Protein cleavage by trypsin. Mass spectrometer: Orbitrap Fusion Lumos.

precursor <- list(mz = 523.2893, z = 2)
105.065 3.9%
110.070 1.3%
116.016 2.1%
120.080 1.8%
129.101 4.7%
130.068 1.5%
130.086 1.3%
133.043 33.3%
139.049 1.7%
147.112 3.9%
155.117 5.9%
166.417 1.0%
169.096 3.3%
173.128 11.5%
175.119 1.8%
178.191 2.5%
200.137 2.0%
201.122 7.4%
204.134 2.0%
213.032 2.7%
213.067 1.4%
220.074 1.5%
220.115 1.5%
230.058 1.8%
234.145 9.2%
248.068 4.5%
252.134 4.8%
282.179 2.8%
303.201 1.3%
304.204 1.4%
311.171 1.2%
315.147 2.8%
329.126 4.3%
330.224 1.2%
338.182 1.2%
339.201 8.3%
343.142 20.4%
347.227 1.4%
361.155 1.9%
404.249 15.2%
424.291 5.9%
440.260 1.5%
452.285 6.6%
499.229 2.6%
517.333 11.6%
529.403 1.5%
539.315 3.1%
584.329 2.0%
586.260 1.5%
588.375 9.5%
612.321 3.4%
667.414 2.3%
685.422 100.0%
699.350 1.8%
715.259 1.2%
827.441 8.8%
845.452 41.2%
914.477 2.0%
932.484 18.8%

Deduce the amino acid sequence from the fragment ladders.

The precursor has m/z 523.2893 and charge 2+, which gives a neutral mass of 1044.564 Da.

Take water plus a proton (19.018) as the start and read the y series from the C-terminus:
y1 147.112: +128.094 = K
y2 234.145: +87.033 = S
y3 347.227: +113.082 = L/I
y4 404.249: +57.022 = G
y5 517.333: +113.084 = L/I
y6 588.375: +71.042 = A
y7 685.422: +97.047 = P
y8 845.452: +160.030 = C(+57.02)
y9 932.484: +87.032 = S
Gap from the last y ion to MH+: 113.09 = L/I

b ladder, starting at 1.007 for a proton, read from the N-terminus:
b2 201.122: +200.115 = a gap that fits L/I + S, or T + V (order open)
b3 361.155: +160.033 = C(+57.02)
b ion 699.350: +338.195 = a stretch of undetermined residues
MH+ less water exceeds the last b ion by 328.21, corresponding to a stretch of undetermined residues

The peptide LSC(cam)PALGISK is the match, with a theoretical mass of 1044.564 Da. The ladders do not distinguish L from I.

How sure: confident
Annotation: y1-H2O = 129.10 | y1-NH3 = 130.09 | imm. C(cam) = 133.04 | y1 = 147.11 | PA internal = 169.10 | a2 = 173.13 | b2 = 201.12 | SC(cam)-CO internal = 220.07 | SC(cam)-H2O internal = 230.06 | y2 = 234.15 | SC(cam) internal = 248.07 | PAL internal = 282.18 | C(cam)PA internal = 329.13 | PALG internal = 339.20 | b3-H2O = 343.14 | y3 = 347.23 | b3 = 361.16 | y4 = 404.25 | PALGI internal = 452.29 | y5 = 517.33 | PALGIS internal = 539.32 | y6 = 588.38 | y7-H2O = 667.41 | y7 = 685.42 | b7 = 699.35 | y8-H2O = 827.44 | y8 = 845.45 | y9-H2O = 914.48 | y9 = 932.48